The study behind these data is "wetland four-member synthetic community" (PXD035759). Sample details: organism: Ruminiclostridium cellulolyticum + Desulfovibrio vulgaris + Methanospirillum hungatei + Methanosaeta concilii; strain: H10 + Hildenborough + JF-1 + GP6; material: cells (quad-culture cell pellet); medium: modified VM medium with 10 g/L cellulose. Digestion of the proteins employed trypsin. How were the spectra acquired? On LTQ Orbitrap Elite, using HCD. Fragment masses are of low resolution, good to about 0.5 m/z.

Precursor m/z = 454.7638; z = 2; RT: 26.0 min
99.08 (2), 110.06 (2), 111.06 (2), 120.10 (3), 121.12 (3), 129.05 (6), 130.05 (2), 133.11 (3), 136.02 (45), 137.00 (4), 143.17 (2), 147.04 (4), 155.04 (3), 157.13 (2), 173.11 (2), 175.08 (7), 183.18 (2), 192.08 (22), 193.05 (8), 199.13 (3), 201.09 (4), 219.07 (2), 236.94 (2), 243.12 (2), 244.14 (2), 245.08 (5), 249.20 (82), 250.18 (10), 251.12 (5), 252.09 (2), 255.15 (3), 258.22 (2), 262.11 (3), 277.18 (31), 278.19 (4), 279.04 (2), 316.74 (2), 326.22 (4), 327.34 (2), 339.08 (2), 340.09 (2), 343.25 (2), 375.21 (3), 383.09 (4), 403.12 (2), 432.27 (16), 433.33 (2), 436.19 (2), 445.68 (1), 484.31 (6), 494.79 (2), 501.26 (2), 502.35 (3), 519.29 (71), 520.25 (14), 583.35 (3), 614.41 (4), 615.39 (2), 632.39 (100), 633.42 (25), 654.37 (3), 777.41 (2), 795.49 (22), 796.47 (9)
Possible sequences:
1. LYISGISR - 99%
PTMs: none
Chemical formula: C41H69N11O12
Calculated mass: 907.5127 Da
Explained intensity: 75%
Bond coverage: 7 of 7
Protein's organism: Ruminiclostridium cellulolyticum
Precursor neutral mass: 907.513 Da
Residues whose order the peaks leave open: none
Peak labels: 136.02 -> immonium Y, 175.08 -> y1, 245.08 -> y2-NH3, 249.20 -> a2, 262.11 -> y2, 277.18 -> b2, 375.21 -> y3, 432.27 -> y4, 433.33 -> y4 isotope, 501.26 -> y5-H2O, 502.35 -> y5-NH3, 519.29 -> y5, 520.25 -> y5 isotope, 614.41 -> y6-H2O, 632.39 -> y6, 633.42 -> y6 isotope, 777.41 -> y7-H2O, 795.49 -> y7, 796.47 -> y7 isotope